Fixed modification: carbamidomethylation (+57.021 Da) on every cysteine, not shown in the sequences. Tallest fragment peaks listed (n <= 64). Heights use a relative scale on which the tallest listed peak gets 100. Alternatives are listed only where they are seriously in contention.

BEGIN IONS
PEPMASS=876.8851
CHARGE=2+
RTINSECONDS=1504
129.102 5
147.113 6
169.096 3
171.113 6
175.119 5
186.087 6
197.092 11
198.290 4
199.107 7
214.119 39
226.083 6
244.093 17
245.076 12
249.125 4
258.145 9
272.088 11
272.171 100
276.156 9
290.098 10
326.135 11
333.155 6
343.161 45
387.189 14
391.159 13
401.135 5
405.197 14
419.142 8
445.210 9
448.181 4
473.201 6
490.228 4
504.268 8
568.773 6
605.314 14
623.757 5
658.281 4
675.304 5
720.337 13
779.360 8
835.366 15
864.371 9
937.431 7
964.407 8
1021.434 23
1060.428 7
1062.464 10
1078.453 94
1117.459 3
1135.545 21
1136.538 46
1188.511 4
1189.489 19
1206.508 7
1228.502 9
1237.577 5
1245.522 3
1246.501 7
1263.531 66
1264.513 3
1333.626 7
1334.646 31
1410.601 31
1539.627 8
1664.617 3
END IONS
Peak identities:
y1-H2O	129.102
y1	147.113
internal-GQ	186.087
b2-NH3	197.092
b2	214.119
internal-NE-H2O	226.083
internal-NE	244.093
internal-ED	245.076
y2-H2O	258.145
y2	276.156
b3-NH3	326.135
internal-FGQ	333.155
b3	343.161
y3-H2O	387.189
internal-NEF	391.159
y3	405.197
internal-NEFG	448.181
b4-NH3	473.201
b4	490.228
y4	504.268
y5	605.314
y12-NH3++	623.757
b6-NH3	658.281
b6	675.304
y6	720.337
y7	835.366
y8	964.407
y9	1021.434
y10	1078.453
y11-H2O	1188.511
y11-NH3	1189.489
y11	1206.508
y12-H2O	1245.522
y12-NH3	1246.501
y12	1263.531
y13	1410.601
y14	1539.627
Candidate: VNEFGQGGEDDTVEEK (prob. 99%)
Monoisotopic mass: 1751.7486 Da
Source protein: Cleft lip and palate transmembrane protein 1 (SMACR_06623, A0A8S8ZLQ5)
Position in protein: 605-620
Organism: Sordaria macrospora
Neutral mass: 1751.756 Da
Order taken from the database: V1-N2

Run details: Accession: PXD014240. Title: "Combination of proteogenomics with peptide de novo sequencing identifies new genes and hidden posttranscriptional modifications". The sample derives from Sordaria macrospora. Sample conditions: strain: R19027 (wild type); genotype: wild type; genome: PRJNA391581; material: mycelium; time: 7 days; medium: BMM liquid medium; method: trypsin digestion, pH 8. Protease: trypsin.